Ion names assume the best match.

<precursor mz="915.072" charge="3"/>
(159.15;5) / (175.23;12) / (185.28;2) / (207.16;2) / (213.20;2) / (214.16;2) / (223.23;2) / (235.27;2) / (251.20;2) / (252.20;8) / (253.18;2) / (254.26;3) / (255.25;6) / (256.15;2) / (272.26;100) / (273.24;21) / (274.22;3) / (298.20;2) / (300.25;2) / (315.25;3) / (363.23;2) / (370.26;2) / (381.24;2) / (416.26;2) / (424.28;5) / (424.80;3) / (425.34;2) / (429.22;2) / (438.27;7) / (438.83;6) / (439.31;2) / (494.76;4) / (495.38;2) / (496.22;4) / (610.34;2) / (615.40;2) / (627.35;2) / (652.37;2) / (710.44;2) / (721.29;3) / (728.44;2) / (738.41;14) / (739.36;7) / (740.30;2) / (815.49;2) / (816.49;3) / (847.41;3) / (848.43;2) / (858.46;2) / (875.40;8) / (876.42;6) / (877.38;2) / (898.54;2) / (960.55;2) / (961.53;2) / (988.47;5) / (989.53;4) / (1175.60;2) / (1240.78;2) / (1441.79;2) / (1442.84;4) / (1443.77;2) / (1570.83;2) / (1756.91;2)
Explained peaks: 272.26 y(2); 738.41 b(6); 175.23 y(1); 875.40 b(7); 252.20 b(2); 438.27 b(7)^2; 739.36 b(6) M+1; 876.42 b(7) M+1; 255.25 y(2)-NH3; 988.47 b(8); 159.15 immonium W; 496.22 b(4); 494.76 b(8)^2; 254.26 y(2)-H2O; 847.41 a(7); 610.34 b(5); 363.23 b(3)-H2O; 815.49 y(7); 1441.79 y(13); 615.40 y(5); 381.24 b(3); 728.44 y(6)
Match: HNEDNQHIWQSDSSSYSIVEDPR
Confidence: secure
PTMs: none
Elemental formula: C115H167N35O44
Cleavages seen: 13 of 22
Protein match: Heat shock protein 83 (412150, A0A7M7R608)
Stretches of unproven order: H1-N2, W9-Q10, S11-Y16, V19-D21

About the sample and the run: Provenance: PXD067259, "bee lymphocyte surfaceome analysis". Biological source: Apis mellifera. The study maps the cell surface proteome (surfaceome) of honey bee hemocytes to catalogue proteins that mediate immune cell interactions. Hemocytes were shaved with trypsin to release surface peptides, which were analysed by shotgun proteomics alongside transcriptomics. The protease used was trypsin. MS/MS on Orbitrap Exploris 240, fragmentation by HCD. Fragment m/z values are accurate only to about 0.5.